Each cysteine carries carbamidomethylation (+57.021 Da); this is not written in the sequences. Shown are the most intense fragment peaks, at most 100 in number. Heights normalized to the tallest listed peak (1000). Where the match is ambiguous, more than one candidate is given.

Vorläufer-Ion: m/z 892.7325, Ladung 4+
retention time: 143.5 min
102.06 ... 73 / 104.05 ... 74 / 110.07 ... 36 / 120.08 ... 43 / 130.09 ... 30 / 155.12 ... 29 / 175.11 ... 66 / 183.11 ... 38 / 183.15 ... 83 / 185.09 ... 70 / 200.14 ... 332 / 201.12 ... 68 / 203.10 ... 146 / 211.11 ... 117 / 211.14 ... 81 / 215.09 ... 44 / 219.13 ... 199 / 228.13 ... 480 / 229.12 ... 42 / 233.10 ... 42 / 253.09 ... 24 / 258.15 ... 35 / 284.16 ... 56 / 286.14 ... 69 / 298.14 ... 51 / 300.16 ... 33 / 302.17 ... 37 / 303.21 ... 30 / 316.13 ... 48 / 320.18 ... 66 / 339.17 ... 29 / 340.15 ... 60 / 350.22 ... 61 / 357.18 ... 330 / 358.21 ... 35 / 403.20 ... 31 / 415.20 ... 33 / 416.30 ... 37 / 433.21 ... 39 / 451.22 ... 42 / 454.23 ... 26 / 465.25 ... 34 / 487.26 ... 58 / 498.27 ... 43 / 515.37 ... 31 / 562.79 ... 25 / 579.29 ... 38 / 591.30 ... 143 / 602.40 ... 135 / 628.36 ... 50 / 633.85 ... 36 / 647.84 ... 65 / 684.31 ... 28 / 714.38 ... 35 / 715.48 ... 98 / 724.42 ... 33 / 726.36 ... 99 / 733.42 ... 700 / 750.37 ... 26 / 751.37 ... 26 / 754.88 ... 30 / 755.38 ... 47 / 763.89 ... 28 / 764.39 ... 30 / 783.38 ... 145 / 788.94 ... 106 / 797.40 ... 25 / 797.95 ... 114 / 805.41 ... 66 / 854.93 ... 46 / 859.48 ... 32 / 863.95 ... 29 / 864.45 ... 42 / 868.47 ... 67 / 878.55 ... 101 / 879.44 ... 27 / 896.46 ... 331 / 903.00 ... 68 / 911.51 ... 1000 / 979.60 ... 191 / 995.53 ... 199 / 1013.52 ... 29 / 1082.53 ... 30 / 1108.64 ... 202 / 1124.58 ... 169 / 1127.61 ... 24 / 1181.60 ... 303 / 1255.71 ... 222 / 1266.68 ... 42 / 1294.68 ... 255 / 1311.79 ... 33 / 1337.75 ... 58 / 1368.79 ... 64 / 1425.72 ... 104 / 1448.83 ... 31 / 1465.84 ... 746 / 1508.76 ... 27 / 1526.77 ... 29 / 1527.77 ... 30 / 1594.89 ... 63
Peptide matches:
1. KWN[Deamidated]LLQQQTTTTSSKNLEPLFETYLSVLRK	0.35
2. KWNLLQQ[Deamidated]QTTTTSSKNLEPLFETYLSVLRK	0.20
3. KWNLLQ[Deamidated]QQTTTTSSKNLEPLFETYLSVLRK	0.15
4. KWNLLQQQ[Deamidated]TTTTSSKNLEPLFETYLSVLRK	0.10
5. other	0.20
Observed mass: 3566.901 Da
Peak labels for the leading candidate: 102.06 is imm(E); 120.08 is imm(F); 130.09 is y1-NH3; 175.11 is int. TT-CO; 183.11 is int. LS-H2O; 183.15 is int. PL-CO; 185.09 is int. TT-H2O; 200.14 is y3-NH3 2+; 201.12 is int. LS; 203.10 is int. TT; 211.14 is int. PL; 228.13 is int. NL; 229.12 is int. N[Deamidated]L; 303.21 is y2; 320.18 is b5-NH3 2+; 339.17 is int. NLE-H2O; 357.18 is int. NLE; 358.21 is int. PLF; 415.20 is int. WN[Deamidated]L; 416.30 is y3; 454.23 is int. NLEP; 487.26 is int. EPLF; 498.27 is int. LQQQ; 515.37 is y4; 562.79 is b9-NH3 2+; 602.40 is y5; 628.36 is y10 2+; 715.48 is y6; 724.42 is y12-H2O 2+; 733.42 is y12 2+; 751.37 is int. PLFETY; 788.94 is y13-H2O 2+; 797.95 is y13 2+; 878.55 is y7; 903.00 is y15-NH3 2+; 911.51 is y15 2+; 979.60 is y8; 1108.64 is y9; 1124.58 is b9-NH3; 1255.71 is y10; 1368.79 is y11; 1448.83 is y12-NH3; 1465.84 is y12; 1594.89 is y13

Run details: Sample origin: Homo sapiens. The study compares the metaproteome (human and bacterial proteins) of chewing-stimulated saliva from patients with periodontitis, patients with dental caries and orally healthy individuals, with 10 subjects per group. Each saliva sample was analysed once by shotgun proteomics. Experimental condition: material: stimulated saliva; extract: LysC and trypsin digest; method: nano-LC C18 reversed phase, Q Exactive HF, top12 DDA HCD. The fragments were produced by HCD.